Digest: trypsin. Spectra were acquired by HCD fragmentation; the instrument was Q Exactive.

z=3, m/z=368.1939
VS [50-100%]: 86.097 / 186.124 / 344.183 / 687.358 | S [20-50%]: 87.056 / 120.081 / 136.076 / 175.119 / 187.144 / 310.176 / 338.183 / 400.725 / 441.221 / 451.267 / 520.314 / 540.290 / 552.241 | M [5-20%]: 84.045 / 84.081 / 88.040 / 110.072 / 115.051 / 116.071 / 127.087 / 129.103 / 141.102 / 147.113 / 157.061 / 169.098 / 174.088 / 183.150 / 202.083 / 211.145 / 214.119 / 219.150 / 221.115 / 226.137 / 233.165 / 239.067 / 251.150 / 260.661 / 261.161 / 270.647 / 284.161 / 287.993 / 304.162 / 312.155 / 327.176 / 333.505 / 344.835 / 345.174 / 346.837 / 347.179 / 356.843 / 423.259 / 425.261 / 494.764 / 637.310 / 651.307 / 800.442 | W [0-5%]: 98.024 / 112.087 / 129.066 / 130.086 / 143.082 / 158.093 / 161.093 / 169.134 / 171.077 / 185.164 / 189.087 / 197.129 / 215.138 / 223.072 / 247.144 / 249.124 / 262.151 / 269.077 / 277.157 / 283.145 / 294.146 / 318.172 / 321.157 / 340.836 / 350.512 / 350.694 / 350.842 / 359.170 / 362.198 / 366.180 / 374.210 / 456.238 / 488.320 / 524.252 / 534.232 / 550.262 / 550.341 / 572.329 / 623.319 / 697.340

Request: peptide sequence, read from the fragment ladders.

From precursor m/z 368.1939 and charge 3+, the neutral mass comes to 1101.560 Da.

y series, C-terminal residue first, counted from water plus a proton (19.018):
y1 175.119: +156.101 = R
y2 304.162: +129.043 = E
y3 441.221: +137.059 = H
y4 540.290: +99.069 = V
y5 687.358: +147.068 = F
y6 800.442: +113.084 = L/I
Subtracting the last y ion from MH+: 302.13 = residues left unassigned

These steps get as far as <302.13>LFVHER, leaving the gaps open. L is written for L/I.

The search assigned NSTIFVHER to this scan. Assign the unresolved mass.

302.13: NST, 302.123 by calculation
Whole peptide: calculated 1101.557 Da, measured 1101.560.

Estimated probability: 0.99
Assigned peaks: 84.045 [imm. E-H2O]; 86.097 [imm. L/I]; 87.056 [a1]; 110.072 [imm. H]; 112.087 [imm. R-NH3]; 120.081 [imm. F]; 158.093 [y1-NH3]; 174.088 [a2]; 175.119 [y1]; 202.083 [b2]; 221.115 [y3++]; 270.647 [y4++]; 304.162 [y2]; 344.183 [y5++]; 366.180 [int. VHE]; 400.725 [y6++]; 441.221 [y3]; 494.764 [y8++]; 540.290 [y4]; 687.358 [y5]; 800.442 [y6]